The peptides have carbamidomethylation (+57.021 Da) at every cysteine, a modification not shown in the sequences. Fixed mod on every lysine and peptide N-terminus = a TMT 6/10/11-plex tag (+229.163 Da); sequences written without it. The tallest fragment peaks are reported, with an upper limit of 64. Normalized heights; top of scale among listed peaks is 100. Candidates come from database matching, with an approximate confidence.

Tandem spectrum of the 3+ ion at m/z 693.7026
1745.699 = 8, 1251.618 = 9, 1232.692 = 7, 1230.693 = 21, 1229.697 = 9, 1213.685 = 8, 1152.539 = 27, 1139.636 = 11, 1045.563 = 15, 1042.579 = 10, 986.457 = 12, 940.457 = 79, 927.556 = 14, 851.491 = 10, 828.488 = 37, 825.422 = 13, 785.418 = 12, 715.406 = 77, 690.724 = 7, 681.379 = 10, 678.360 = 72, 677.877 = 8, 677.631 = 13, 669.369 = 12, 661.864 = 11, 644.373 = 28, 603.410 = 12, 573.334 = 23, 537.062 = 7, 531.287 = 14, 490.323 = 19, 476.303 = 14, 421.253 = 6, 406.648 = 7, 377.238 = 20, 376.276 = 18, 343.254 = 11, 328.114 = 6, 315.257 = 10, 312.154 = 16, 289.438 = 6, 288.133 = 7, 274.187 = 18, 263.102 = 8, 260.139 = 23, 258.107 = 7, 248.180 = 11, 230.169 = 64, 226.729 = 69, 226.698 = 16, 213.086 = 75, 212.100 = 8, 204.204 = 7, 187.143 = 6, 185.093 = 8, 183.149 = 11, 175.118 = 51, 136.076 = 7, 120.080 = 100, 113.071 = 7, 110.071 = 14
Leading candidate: FVSDFDPDVIAIQEVR
Confidence: firm, 99%
Mods: only the fixed ones
Calculated mass: 2078.0887 Da
Precursor error: -1.3 ppm
Bond coverage: 13 of 15
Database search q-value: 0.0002
Order not fixed by the main ion series: S3-D4, Q13-E14
Labelled peaks: F immonium = 120.080, y1 = 175.118, internal-DP-28 = 185.093, internal-DP = 213.086, intact tag = 230.169, internal-QE = 258.107, internal-DF = 263.102, y2 = 274.187, internal-PDV = 312.154, internal-DPD = 328.114, b1 = 377.238, b2 = 476.303, y4 = 531.287, y5 = 644.373, b4 = 678.360, y6 = 715.406, b5 = 825.422, y7 = 828.488, y8 = 927.556, b6 = 940.457, y9 = 1042.579, y10 = 1139.636, b8 = 1152.539, b9 = 1251.618

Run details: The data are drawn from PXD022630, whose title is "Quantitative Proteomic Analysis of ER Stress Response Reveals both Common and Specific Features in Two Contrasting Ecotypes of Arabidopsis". Sample source (organism): Arabidopsis thaliana. Sample details: material: whole seedlings. The peptides result from digestion with trypsin. The fragmentation method was HCD, and the measurements were made on Q Exactive.